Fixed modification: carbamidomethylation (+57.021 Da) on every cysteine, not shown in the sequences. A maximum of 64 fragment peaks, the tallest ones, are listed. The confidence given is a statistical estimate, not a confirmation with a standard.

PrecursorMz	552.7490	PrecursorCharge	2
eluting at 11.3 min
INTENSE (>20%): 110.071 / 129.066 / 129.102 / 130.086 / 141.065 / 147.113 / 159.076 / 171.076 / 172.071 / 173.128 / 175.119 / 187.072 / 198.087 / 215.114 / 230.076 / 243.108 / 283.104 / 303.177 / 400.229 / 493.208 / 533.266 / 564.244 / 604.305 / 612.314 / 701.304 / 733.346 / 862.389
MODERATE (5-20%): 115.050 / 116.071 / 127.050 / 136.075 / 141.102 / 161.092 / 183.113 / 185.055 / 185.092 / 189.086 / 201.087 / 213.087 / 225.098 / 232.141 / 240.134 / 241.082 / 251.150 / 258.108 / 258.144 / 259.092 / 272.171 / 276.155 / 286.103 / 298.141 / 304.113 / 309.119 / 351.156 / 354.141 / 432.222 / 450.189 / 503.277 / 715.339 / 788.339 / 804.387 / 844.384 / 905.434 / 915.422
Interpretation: GGGAEEATEAGR
How sure: 0.99
Other possibilities: nothing close
PTMs: none
Bonds covered: 10 of 11
Measured neutral mass: 1103.483 Da
Stretches of unproven order: none
Fragment annotation: {"y(1)": 175.119, "y(2)": 232.141, "y(3)": 303.177, "y(4)": 432.222, "y(5)": 533.266, "y(6)": 604.305, "y(7)": 733.346, "y(8)": 862.389, "b(2)": 115.050, "b(3)": 172.071, "b(4)": 243.108, "y(2)-NH3": 215.114, "y(7)-H2O": 715.339, "y(8)-H2O": 844.384, "y(9)-H2O": 915.422, "b(4)-H2O": 225.098, "b(5)-H2O": 354.141, "int GAE": 258.108}

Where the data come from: Material from Homo sapiens was analysed. Sample details: strain: HEK293T; material: cells; genotype: overexpression of Flag-CaMKK2; treatment: pull-down with bait Flag-CaMKK2; extract: anti-Flag immunoprecipitate. enzyme=trypsin. Fragmentation by HCD; spectra measured on Q Exactive.